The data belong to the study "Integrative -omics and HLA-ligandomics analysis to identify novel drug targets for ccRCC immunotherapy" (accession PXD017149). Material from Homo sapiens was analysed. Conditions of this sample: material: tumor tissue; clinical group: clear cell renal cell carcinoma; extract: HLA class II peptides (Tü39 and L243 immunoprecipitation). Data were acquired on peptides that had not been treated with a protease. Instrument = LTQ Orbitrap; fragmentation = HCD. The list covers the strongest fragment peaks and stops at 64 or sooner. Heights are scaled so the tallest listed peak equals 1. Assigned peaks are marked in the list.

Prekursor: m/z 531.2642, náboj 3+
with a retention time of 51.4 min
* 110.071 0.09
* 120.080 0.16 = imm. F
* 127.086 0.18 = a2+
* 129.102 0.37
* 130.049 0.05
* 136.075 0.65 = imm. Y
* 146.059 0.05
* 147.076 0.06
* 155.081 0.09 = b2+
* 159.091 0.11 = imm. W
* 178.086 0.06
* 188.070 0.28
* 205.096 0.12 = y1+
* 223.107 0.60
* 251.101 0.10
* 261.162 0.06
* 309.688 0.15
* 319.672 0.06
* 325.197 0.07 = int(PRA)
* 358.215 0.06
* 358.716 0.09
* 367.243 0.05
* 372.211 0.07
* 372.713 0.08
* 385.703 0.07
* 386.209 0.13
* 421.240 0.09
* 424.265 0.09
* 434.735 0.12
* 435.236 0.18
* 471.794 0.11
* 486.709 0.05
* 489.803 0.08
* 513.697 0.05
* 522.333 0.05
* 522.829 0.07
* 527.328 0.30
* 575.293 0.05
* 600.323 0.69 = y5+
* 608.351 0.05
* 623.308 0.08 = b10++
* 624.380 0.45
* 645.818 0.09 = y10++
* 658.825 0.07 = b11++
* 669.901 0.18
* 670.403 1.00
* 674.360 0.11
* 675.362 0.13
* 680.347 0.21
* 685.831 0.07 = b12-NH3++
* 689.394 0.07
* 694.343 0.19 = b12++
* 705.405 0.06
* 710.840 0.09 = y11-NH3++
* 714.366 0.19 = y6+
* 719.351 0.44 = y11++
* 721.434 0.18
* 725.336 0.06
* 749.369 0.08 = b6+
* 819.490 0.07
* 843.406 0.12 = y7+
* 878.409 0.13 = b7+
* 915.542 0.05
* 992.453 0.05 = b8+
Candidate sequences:
#1 GPFRYQENPRAAW, probability 99%
Calculated mass: 1590.7692 Da; Share of listed intensity explained: 37%; Bonds covered: 8 of 12; Observed mass: 1590.771 Da; Order not shown by the fragments: G1-P2, R4-Q6, P9-R10
Probably co-isolated: SYPARVPPPPPIARA (3+, m/z 530.30): 251.101 is b2+, 527.328 is y5+, 575.293 is b5+, 624.380 is y6+, 674.360 is b6+, 721.434 is y7+, 915.542 is y9+